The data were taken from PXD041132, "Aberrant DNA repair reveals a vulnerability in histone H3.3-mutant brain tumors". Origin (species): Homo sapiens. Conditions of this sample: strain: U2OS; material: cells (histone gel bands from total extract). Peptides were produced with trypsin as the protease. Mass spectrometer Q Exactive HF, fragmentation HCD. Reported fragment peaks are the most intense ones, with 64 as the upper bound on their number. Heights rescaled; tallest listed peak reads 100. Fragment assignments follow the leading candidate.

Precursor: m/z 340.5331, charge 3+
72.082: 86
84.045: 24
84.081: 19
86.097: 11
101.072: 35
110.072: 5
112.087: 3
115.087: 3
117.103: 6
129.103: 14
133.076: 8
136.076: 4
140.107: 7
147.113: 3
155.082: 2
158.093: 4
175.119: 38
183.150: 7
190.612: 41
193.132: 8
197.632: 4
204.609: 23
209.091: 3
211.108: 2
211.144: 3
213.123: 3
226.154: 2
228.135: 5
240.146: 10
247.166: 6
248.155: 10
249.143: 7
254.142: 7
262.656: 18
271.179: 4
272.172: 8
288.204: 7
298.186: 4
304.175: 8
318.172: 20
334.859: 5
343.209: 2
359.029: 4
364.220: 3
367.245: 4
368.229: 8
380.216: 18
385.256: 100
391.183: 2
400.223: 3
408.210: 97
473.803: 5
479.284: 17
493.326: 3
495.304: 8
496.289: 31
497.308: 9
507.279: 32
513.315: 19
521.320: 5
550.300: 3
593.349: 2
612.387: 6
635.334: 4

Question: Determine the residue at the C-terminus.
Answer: Arginine [R].

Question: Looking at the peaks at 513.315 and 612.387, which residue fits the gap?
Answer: Taking the difference yields 99.072, in agreement with valine (V), residue mass 99.068.

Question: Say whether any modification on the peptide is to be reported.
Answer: The answer is no.

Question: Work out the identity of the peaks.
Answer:
175.119: y1 +R
288.204: y2 +I
385.256: y3 +P
193.132: y3 2+
513.315: y4 +Q
612.387: y5 +V
408.210: b4
204.609: b4 2+
507.279: b5 +V
254.142: b5 2+
635.334: b6 +Q
318.172: b6 2+
158.093: y1-NH3
271.179: y2-NH3
367.245: y3-H2O
368.229: y3-NH3
495.304: y4-H2O
496.289: y4-NH3
298.186: y5-NH3 2+
391.183: b4-NH3
380.216: a4
479.284: a5
334.859: parent-NH3 3+
183.150: internal PI-CO
211.144: internal PI
228.135: internal VQ
72.082: immonium V
84.045: immonium Q-NH3
86.097: immonium L/I
101.072: immonium Q
110.072: immonium H
112.087: immonium R-NH3

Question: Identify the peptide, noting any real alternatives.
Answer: GRGHVQPIR [99%]

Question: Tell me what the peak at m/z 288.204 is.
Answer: The m/z 288.204 peak is y2, meaning the last 2 residues (IR), charge 1+.